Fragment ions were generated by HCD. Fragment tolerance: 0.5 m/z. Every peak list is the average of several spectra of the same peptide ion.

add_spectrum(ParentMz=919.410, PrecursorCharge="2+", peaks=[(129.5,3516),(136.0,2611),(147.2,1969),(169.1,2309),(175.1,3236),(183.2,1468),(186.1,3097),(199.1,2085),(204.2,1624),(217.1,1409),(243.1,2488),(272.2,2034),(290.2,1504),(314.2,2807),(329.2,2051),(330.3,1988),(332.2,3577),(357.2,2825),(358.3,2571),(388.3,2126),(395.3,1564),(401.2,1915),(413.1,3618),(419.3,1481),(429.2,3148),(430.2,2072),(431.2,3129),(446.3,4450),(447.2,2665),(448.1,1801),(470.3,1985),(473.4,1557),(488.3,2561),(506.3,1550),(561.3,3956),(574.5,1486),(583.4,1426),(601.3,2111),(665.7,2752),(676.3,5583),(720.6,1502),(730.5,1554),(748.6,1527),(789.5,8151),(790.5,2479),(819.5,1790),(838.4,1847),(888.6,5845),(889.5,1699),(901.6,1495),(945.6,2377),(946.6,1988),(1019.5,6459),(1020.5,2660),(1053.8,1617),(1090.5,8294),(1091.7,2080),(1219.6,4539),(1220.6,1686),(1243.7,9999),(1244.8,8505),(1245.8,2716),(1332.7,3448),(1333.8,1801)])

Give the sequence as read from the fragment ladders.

In neutral form, the 2+ precursor at m/z 919.410 has a mass of 1836.805 Da.

The y ions, taken from the C-terminus, build up from water plus a proton (19.018):
y1 147.2: +128.2 = K/Q
y2 204.2: +57.0 = G
y? 332.2: +128.0 = a mass that would fit K/Q, or A + G
y? 446.3: +114.1 = N
y? 561.3: +115.0 = D
y? 676.3: +115.0 = D
y? 789.5: +113.2 = L/I
y? 888.6: +99.1 = V
y? 1019.5: +130.9 = M
y? 1090.5: +71.0 = A
y? 1219.6: +129.1 = E
y? 1332.7: +113.1 = L/I
How far from the last y ion to MH+? 505.1 = a gap that this step does not resolve

Start at 1.007 (a proton) and follow the b series from the N-terminus:
b2 175.1: +174.1 = a mass that would fit A + C, or S + S
b3 290.2: +115.1 = D
b5 506.3: +216.1 = a mass that would fit C + L/I, or D + T, or E + S
b? 819.5: +313.2 = a gap that this step does not resolve

Putting the steps together: [174.1]D[216.1]LEAMVLDDN[128.0]G(K/Q). This is not a full sequence. Each L may be isoleucine.

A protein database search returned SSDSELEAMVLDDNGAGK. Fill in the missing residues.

- SS: calculated 174.064, observed 174.1
- SE: calculated 216.075, observed 216.1
- GA: calculated 128.059, observed 128.0
Peptide mass: 1836.805 Da (calculated).

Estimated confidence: 98%
What each peak is: 147.2 (y1); 175.1 (b2); 186.1 (y2-H2O); 204.2 (y2); 272.2 (b3-H2O); 290.2 (b3); 314.2 (y4-H2O); 332.2 (y4); 429.2 (y5-NH3); 446.3 (y5); 488.3 (b5-H2O); 506.3 (b5); 561.3 (y6); 601.3 (b6-H2O); 676.3 (y7); 789.5 (y8); 790.5 (y8 13C); 819.5 (b8); 888.6 (y9); 889.5 (y9 13C); 1019.5 (y10); 1020.5 (y10 13C); 1090.5 (y11); 1219.6 (y12); 1220.6 (y12 13C); 1332.7 (y13); 1333.8 (y13 13C)